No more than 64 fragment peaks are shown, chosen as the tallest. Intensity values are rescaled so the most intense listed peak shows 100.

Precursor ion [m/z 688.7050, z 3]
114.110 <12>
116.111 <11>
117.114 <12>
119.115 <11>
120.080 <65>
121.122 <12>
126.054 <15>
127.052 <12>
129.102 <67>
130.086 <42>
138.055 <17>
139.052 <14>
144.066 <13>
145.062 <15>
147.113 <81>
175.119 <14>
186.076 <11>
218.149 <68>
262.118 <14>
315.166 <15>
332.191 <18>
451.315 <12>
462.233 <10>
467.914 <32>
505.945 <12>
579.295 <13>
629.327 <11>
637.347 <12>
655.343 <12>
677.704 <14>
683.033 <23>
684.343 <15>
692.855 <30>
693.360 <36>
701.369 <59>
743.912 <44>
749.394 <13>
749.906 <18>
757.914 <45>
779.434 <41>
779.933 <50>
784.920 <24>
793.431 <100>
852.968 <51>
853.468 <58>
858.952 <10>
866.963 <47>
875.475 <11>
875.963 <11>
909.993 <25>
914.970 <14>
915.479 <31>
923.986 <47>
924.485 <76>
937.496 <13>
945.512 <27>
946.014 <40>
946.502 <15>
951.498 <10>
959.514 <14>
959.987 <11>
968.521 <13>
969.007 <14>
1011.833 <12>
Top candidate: QLREQPHREVQLAFNAK
Assignment confidence: 0.99
Could also be: n/a
Mods: none
Monoisotopic mass: 2063.1025 Da
Precursor mass error: -4.5 ppm
Matched intensity: 58%
Bonds covered: 9 of 16
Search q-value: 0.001
Precursor neutral mass: 2063.093 Da
Residues the ladder does not order: L2-Q5, P6-V10
Annotation: F immonium at 120.080; y1-18 at 129.102; y1-17 at 130.086; y1 at 147.113; y2 at 218.149; int(FN) at 262.118; y3-17 at 315.166; y3 at 332.191; y4-17 at 462.233; b9-17(2+) at 579.295; b10(2+) at 637.347; b5 at 655.343; precursor-17(3+) at 683.033; b11-17(2+) at 692.855; b11-17(2+) 13C at 693.360; b11(2+) at 701.369; b12-17(2+) at 749.394; b12(2+) at 757.914; b13-17(2+) at 784.920; b13(2+) at 793.431; b14(2+) at 866.963; b15-18(2+) at 914.970; b15-17(2+) at 915.479; b15(2+) at 923.986; b15(2+) 13C at 924.485; b16(2+) at 959.514; y16(2+) at 968.521

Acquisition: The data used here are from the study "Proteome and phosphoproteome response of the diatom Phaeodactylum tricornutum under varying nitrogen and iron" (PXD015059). Experimental condition: organism: Phaeodactylum tricornutum; material: cells. Peptides were generated by digestion with trypsin. Mass spectrometer used: LTQ Orbitrap Velos.